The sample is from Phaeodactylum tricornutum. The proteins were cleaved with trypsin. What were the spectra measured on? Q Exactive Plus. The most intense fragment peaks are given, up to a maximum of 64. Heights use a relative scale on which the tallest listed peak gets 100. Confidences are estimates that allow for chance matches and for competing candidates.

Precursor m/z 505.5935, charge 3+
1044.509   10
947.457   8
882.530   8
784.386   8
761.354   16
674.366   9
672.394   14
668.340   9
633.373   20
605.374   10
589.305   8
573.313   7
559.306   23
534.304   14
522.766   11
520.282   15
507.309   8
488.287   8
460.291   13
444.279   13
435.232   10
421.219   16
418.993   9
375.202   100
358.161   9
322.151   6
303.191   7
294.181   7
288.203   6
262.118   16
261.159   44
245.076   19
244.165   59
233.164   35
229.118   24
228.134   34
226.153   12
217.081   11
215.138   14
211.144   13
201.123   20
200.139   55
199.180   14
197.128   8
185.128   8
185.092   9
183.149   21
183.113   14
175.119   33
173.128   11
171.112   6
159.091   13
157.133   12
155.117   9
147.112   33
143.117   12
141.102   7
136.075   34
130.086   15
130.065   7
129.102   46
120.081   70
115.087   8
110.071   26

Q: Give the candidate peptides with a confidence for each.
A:
1) IDELPSWTHAAFK, 0.99

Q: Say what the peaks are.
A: 110.071 immonium H, 120.081 immonium F, 129.102 y1-H2O+, 130.086 y1-NH3+, 147.112 y1+, 159.091 immonium W, 183.113 y3++, 201.123 a2+, 229.118 b2+, 294.181 y2+, 358.161 b3+, 522.766 y9++, 573.313 y5+, 674.366 y6+, 1044.509 y9+
Likely interfering peptide: LPSHVVPLLNSLPK/3 at m/z 505.31, with 211.144 b2+, 244.165 y2+, 435.232 b4+, 444.279 y4+, 534.304 b5+, 633.373 b6+